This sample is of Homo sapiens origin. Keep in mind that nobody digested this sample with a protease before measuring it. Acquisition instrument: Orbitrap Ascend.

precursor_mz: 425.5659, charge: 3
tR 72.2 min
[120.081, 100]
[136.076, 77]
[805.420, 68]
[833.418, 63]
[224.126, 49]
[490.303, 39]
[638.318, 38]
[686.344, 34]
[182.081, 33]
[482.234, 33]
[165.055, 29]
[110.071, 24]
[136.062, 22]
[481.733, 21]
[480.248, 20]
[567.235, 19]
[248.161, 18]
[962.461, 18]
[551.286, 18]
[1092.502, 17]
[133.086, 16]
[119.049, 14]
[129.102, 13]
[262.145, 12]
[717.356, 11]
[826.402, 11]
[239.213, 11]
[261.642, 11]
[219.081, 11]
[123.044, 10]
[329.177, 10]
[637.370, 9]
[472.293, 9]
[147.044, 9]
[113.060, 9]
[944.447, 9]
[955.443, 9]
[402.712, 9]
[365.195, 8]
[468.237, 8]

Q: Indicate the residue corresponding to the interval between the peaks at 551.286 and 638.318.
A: Gap: 87.032 | Match: serine (S) | Residue mass: 87.032

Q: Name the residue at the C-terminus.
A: Lysine, K.

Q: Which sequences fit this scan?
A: KTFLFSATMTK
Confidence: 99%

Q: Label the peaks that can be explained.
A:
248.161,y2
480.248,y4
551.286,y5
638.318,y6
490.303,b4
637.370,b5
129.102,y1-18
472.293,b4-18
120.081,imm F

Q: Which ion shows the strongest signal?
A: m/z 120.081 is imm F: the immonium ion of phenylalanine.

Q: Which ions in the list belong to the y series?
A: y2, y4, y5 and y6.

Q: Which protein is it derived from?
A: Probable ATP-dependent RNA helicase DDX47 (DDX47, Q9H0S4), residues 200 to 210.

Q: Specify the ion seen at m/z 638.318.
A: m/z 638.318 is identified as y6, representing the last 6 residues (SATMTK), charge 1+.